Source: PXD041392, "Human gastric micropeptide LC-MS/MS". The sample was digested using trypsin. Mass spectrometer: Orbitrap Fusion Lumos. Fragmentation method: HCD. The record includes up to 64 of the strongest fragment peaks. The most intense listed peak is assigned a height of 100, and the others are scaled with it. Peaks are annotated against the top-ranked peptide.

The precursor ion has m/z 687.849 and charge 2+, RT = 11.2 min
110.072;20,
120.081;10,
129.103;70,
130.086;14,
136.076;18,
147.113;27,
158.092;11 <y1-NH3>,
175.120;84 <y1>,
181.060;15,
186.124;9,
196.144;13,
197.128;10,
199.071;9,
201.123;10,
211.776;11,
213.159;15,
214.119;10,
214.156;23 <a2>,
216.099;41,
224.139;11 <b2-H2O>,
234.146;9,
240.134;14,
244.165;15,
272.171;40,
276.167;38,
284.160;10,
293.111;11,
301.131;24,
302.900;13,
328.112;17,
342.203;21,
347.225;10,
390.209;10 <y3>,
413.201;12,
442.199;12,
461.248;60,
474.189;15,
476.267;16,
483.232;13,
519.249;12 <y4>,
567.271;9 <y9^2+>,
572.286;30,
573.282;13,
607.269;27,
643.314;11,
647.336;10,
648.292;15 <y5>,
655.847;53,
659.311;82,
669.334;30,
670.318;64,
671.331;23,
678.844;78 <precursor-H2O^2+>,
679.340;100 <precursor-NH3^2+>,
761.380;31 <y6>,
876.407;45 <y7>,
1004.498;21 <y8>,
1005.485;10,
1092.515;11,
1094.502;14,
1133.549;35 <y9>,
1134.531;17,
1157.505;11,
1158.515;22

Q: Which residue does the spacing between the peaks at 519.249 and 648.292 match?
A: The difference is 129.043, which corresponds to glutamate (E), residue mass 129.043.

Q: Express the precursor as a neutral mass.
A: 1373.683 Da, which is the difference m/z − 1.00728 multiplied by 2.

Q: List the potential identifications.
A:
#1 QIEKDLEEQSR, probability 99%

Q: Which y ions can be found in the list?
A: y1, y3, y4, y5, y6, y7, y8 and y9.

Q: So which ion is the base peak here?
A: The ion precursor-NH3^2+ accounts for m/z 679.340: the whole peptide after loss of ammonia.

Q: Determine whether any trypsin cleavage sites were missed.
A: The chain stayed uncut after K4, which makes 1.